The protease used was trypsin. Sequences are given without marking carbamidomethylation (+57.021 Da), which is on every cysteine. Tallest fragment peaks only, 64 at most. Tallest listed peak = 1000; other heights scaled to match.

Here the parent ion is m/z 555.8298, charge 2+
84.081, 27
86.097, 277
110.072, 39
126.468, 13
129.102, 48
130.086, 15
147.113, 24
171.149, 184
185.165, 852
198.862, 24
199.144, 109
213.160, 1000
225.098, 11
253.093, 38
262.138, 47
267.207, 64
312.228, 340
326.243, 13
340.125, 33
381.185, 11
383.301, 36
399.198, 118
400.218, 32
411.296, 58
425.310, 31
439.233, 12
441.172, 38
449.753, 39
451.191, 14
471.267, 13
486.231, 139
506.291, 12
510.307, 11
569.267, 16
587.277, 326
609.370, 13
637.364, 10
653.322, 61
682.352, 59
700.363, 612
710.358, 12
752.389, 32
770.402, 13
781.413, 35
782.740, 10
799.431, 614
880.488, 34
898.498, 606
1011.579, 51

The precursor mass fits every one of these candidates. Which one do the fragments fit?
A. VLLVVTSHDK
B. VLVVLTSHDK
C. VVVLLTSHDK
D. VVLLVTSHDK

Answer B: VLVVLTSHDK. For the b and y ions, the match counts are 12 for A, 15 for B, 10 for C and 12 for D.

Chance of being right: 99%
Peak identities:
84.081  Imm-K-NH3
86.097  Imm-L/I
110.072  Imm-H
129.102  y1-H2O
130.086  y1-NH3
147.113  y1
171.149  VV-CO internal
185.165  a2
199.144  VV internal
213.160  b2
225.098  SH internal
253.093  HD internal
262.138  y2
312.228  b3
340.125  SHD internal
381.185  y3-H2O
383.301  a4
399.198  y3
400.218  y7++
411.296  b4
425.310  LVVL internal
441.172  TSHD internal
449.753  y8++
486.231  y4
506.291  y9++
569.267  y5-H2O
587.277  y5
682.352  y6-H2O
700.363  y6
781.413  y7-H2O
799.431  y7
880.488  y8-H2O
898.498  y8
1011.579  y9